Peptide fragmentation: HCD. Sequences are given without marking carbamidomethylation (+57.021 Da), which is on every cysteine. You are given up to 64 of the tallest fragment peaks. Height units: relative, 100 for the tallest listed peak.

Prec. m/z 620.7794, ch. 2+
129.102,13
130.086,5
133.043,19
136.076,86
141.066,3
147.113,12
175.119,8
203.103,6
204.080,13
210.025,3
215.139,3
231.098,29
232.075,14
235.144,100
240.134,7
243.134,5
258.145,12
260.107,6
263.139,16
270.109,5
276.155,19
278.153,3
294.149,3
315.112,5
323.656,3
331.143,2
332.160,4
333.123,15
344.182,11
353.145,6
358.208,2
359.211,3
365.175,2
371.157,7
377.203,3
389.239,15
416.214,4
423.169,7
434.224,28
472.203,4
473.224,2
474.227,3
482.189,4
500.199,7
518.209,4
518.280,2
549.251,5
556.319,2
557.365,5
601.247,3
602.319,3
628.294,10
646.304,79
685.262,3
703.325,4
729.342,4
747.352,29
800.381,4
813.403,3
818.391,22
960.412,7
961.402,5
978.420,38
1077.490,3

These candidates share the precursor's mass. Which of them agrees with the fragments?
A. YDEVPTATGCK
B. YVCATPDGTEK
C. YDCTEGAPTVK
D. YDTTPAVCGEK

Option: B; peptide: YVCATPDGTEK. Matches (b and y ions) = 2 for A, 13 for B, 2 for C and 4 for D.

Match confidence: almost certain
Labelled peaks: 129.102 -> y1-H2O | 130.086 -> y1-NH3 | 133.043 -> imm. C(cam) | 136.076 -> imm. Y | 147.113 -> y1 | 203.103 -> internal TE-CO | 204.080 -> internal CA-CO | 231.098 -> internal TE | 232.075 -> internal CA | 235.144 -> a2 | 258.145 -> y2-H2O | 260.107 -> internal VC | 263.139 -> b2 | 270.109 -> internal PDG | 276.155 -> y2 | 315.112 -> internal CAT-H2O | 323.656 -> y6^2+ | 331.143 -> internal VCA | 333.123 -> internal CAT | 365.175 -> y7-H2O^2+ | 371.157 -> internal TPDG | 377.203 -> y3 | 416.214 -> y4-H2O | 423.169 -> b3 | 434.224 -> y4 | 500.199 -> internal PDGTE | 549.251 -> y5 | 628.294 -> y6-H2O | 646.304 -> y6 | 729.342 -> y7-H2O | 747.352 -> y7 | 800.381 -> y8-H2O | 818.391 -> y8 | 960.412 -> y9-H2O | 961.402 -> y9-NH3 | 978.420 -> y9 | 1077.490 -> y10